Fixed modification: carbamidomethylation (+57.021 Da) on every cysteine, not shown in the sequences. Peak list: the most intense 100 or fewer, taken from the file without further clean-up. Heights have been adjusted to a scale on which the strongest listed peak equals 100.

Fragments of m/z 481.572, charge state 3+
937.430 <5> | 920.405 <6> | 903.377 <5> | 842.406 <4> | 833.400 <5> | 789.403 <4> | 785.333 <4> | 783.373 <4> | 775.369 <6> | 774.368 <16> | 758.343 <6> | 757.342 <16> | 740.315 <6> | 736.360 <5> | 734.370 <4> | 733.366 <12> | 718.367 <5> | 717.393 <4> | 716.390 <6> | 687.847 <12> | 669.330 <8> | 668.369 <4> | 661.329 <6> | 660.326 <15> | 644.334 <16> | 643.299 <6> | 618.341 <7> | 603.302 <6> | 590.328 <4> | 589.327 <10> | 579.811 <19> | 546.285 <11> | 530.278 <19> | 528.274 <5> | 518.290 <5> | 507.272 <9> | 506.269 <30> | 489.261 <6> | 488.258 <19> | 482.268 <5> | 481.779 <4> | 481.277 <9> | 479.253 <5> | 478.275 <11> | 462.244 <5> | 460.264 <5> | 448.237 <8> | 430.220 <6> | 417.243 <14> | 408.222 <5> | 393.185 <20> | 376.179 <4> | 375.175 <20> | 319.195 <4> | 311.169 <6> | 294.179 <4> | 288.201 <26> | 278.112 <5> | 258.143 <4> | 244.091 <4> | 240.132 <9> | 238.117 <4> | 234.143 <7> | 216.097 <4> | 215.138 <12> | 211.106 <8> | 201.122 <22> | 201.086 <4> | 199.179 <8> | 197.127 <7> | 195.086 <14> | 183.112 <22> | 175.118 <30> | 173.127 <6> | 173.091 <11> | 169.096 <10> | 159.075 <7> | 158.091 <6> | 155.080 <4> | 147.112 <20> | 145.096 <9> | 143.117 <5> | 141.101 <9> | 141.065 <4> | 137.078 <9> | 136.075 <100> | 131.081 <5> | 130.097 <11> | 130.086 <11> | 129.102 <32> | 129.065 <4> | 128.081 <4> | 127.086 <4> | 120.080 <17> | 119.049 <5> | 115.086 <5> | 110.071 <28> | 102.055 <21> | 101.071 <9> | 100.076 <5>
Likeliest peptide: HGPTIYNNEEIR (99%)
Modifications: none | Formula: C62H95N19O21 | Matched intensity: 50% | Observed mass: 1441.694 Da
Ions assigned: 175.118 = y1, 288.201 = y2, 417.243 = y3, 546.285 = y4, 660.326 = y5, 774.368 = y6, 937.430 = y7, 195.086 = b2, 393.185 = b4, 506.269 = b5, 669.330 = b6, 783.373 = b7, 158.091 = y1-NH3, 528.274 = y4-H2O, 643.299 = y5-NH3, 757.342 = y6-NH3, 920.405 = y7-NH3, 375.175 = b4-H2O, 488.258 = b5-H2O, 478.275 = a5, 127.086 = internal GP-CO, 155.080 = internal GP, 197.127 = internal TI-H2O, 215.138 = internal TI, 216.097 = internal NE-CO, 244.091 = internal NE, 278.112 = internal YN, 102.055 = Imm-E, 110.071 = Imm-H, 136.075 = Imm-Y, 137.078 = Imm-Y+i, 376.179 = b4-H2O+i, 489.261 = b5-H2O+i, 507.272 = b5+i, 661.329 = y5+i, 758.343 = y6-NH3+i, 775.369 = y6+i

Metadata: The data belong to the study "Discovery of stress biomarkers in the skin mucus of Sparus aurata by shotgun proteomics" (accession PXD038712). Origin (species): Sparus aurata. Digest: trypsin. Measured on Q Exactive.